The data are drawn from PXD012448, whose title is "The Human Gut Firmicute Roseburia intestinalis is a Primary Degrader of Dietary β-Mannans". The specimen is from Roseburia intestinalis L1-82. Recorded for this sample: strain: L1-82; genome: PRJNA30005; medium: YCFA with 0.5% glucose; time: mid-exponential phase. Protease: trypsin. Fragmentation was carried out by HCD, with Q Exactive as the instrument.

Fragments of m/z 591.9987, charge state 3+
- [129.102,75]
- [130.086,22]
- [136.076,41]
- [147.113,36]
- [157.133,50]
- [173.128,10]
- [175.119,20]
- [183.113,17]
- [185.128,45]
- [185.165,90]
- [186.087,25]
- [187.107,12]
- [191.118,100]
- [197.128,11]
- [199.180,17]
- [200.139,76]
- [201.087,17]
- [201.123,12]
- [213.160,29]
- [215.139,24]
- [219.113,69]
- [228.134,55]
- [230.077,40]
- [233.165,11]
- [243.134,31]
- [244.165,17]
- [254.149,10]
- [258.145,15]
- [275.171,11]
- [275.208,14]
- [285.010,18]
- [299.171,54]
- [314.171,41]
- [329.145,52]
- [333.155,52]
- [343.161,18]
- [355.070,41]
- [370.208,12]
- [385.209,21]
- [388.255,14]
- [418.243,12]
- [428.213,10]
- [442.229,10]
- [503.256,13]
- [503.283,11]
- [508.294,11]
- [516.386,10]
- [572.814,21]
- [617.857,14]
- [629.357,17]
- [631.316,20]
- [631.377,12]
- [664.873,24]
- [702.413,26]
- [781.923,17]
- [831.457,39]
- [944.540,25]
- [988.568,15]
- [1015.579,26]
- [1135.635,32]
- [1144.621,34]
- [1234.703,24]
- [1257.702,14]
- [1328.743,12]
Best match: FANIAIEAIEAKDIQK
Assignment confidence: high, 99%
Modified residues: none; Molecular formula: C80H132N20O25; Theoretical neutral mass: 1772.9672 Da; Precursor mass error: +4.0 ppm; Explained intensity: 45%; Bond coverage: 14 of 15; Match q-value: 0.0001; From protein: Flagellar secretion chaperone FliS (fliS, C7GBH4); Location: 34-49; Species: Roseburia intestinalis
Peak assignments: 191.118 = a2 | 129.102 = y1-H2O | 219.113 = b2 | 299.171 = internal-ANI | 333.155 = b3 | 314.171 = internal-AIE | 831.457 = y7 | 147.113 = y1 | 1144.621 = y10 | 702.413 = y6 | 1015.579 = y9 | 944.540 = y8 | 664.873 = y12²⁺ | 130.086 = y1-NH3 | 385.209 = internal-AIEA | 572.814 = y10²⁺ | 629.357 = y11²⁺ | 258.145 = y2-NH3 | 388.255 = y3 | 1257.702 = y11 | 1328.743 = y12 | 370.208 = internal-ANIA | 631.377 = y5 | 275.171 = y2 | 508.294 = y9²⁺ | 503.283 = y4